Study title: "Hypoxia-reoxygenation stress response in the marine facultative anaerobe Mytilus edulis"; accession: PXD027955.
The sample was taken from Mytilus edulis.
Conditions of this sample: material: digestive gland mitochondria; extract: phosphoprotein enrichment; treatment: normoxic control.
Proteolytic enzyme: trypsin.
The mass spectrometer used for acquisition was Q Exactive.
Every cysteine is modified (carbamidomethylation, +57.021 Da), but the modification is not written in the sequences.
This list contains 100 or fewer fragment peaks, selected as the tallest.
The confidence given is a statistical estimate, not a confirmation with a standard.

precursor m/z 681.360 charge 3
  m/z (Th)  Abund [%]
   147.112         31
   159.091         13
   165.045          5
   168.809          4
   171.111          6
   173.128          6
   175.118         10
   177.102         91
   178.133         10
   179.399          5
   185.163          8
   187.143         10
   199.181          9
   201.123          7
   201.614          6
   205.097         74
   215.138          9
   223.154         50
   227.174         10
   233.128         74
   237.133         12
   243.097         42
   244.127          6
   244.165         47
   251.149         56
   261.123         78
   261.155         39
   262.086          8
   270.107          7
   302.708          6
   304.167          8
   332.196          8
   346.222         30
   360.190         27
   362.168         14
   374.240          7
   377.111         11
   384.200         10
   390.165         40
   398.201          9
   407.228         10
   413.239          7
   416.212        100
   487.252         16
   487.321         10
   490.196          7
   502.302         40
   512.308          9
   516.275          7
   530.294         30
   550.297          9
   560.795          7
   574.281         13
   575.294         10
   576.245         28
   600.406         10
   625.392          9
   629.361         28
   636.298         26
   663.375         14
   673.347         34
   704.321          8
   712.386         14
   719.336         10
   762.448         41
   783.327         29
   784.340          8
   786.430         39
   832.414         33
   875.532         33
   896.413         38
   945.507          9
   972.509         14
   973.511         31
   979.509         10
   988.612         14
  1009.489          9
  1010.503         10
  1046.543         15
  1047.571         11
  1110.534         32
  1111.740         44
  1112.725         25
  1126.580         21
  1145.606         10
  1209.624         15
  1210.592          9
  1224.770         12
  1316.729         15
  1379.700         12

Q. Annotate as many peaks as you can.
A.
y1 +K: 147.112
y2 +P: 244.165
y3 +Y: 407.228
y5 +ND: 636.298
y6 +M[Oxidation]: 783.327
y7 +L: 896.413
y8 +I: 1009.489
y9 +T: 1110.534
y10 +V: 1209.624
y12 +GI: 1379.700
b2 +GF: 205.097
b3 +V: 304.167
y6-64: 719.336
y7-64: 832.414
y8-64: 945.507
y9-64: 1046.543
a2: 177.102
int. VPY: 360.190
int. M[Oxidation]ND: 377.111
int. LM[Oxidation]ND: 490.196
int. PYVGI: 530.294
int. PYVGIV: 629.361

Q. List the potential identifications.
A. GFVPYVGIVTILM[Oxidation]NDYPK, probability 0.99